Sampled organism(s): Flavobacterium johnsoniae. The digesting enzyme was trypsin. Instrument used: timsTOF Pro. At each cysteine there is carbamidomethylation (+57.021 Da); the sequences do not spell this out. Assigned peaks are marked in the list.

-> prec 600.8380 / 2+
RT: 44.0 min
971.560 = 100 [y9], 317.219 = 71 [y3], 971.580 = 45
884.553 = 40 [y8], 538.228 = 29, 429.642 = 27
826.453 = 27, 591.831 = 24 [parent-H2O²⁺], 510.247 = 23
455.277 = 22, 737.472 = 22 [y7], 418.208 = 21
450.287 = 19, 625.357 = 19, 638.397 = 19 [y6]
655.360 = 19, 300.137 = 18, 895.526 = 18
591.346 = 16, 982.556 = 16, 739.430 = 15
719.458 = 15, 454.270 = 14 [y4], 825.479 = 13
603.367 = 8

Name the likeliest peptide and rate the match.
  TQSFVAIHGLK | 0.99

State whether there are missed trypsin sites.
It has none.

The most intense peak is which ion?
What appears at m/z 971.560 is y9, namely the last 9 residues (SFVAIHGLK), charge 1+.

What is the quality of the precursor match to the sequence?
Error in ppm: -4.0 (calculated m/z 600.8404).

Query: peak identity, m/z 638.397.
Assignment for m/z 638.397: y6, i.e. the last 6 residues (AIHGLK), charge 1+.